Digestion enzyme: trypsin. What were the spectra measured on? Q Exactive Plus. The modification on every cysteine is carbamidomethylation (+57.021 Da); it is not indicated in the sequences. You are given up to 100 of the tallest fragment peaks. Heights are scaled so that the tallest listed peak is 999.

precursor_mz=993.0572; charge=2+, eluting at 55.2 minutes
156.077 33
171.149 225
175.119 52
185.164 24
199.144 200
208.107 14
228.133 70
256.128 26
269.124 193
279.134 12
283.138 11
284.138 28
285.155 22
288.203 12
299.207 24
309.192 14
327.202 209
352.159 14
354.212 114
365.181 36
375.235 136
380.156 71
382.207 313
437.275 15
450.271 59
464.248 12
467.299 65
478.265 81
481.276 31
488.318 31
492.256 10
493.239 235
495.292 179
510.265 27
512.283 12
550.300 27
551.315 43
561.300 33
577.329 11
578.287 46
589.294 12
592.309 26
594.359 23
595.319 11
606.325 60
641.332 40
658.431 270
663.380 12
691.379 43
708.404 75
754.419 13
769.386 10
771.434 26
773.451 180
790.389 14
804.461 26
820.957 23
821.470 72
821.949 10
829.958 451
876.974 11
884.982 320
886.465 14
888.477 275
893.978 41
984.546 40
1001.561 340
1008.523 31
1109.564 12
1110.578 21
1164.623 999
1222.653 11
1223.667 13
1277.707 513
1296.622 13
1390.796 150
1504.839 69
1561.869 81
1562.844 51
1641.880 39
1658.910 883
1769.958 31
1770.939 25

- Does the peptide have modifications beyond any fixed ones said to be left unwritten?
  Modifications to report: none.

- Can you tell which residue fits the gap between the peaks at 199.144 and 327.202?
  The step is 128.058; glutamine (Q) has residue mass 128.059 and matches it.

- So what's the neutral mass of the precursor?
  1984.100 Da, the result of (m/z minus 1.00728) times 2.

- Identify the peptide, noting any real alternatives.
  VVQPGNLIYIDDGLISLR
Assignment confidence: confident

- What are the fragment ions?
  y1: 175.119
y2: 288.203
y3: 375.235
y4: 488.318
y7: 773.451
y8: 888.477
y9: 1001.561
y10: 1164.623
y11: 1277.707
y12: 1390.796
y13: 1504.839
y14: 1561.869
y15: 1658.910
y15^2: 829.958
b2: 199.144
b3: 327.202
b5: 481.276
b6: 595.319
b7: 708.404
b9: 984.546
y15-17: 1641.880
y15-18^2: 820.957
y16-18^2: 884.982
b3-18: 309.192
b5-17: 464.248
b6-17: 578.287
b7-17: 691.379
b8-17: 804.461
a2: 171.149
a3: 299.207
int(VQ): 228.133
int(PGN): 269.124
int(QPG): 283.138
int(GNL): 285.155
int(VQPG): 382.207
int(PGNLI): 495.292

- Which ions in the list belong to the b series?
  b2, b3, b5, b6, b7 and b9.

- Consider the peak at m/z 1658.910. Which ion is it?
  m/z 1658.910 = y15; the last 15 residues (PGNLIYIDDGLISLR), charge 1+.

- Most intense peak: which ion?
  At m/z 1164.623 the ion is y10, which denotes the last 10 residues (YIDDGLISLR), charge 1+.